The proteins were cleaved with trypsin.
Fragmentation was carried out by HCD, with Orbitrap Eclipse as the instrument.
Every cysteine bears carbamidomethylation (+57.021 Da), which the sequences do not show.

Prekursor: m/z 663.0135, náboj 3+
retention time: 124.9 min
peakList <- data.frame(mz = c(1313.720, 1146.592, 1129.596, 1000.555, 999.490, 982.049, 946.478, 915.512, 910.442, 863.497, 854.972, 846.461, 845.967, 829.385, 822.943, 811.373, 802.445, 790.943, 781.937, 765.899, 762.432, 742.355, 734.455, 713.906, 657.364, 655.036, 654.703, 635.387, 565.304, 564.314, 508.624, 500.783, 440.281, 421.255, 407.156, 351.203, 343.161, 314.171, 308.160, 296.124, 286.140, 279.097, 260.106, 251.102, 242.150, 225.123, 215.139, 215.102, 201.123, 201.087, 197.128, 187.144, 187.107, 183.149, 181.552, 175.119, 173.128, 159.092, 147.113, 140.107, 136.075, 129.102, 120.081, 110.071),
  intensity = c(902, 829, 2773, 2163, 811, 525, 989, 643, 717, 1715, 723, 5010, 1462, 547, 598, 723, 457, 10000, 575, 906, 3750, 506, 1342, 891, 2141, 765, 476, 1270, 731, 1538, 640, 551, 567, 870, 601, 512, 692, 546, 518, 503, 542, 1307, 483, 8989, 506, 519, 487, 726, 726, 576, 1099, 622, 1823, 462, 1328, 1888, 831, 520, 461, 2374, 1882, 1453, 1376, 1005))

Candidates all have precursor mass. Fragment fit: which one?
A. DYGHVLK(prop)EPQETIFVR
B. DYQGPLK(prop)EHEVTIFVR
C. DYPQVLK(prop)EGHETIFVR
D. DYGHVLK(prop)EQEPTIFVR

The answer is B. The matched b and y ions number 5 for A, 17 for B, 5 for C and 5 for D.

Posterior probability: 90%
Assignments:
175.119  y_1
421.255  y_3
635.387  y_5
734.455  y_6
863.497  y_7
1000.555  y_8
500.783  y_8(2+)
1129.596  y_9
565.304  y_9(2+)
1313.720  y_10
657.364  y_10(2+)
713.906  y_11(2+)
762.432  y_12(2+)
790.943  y_13(2+)
854.972  y_14(2+)
279.097  b_2
407.156  b_3
781.937  y_13-H2O(2+)
845.967  y_14-H2O(2+)
251.102  a_2
173.128  internal VT-CO
187.144  internal TI-CO
197.128  internal TI-H2O
201.123  internal VT
215.139  internal TI
314.171  internal K(prop)E
564.314  internal LK(prop)EH
110.071  imm(H)
120.081  imm(F)
136.075  imm(Y)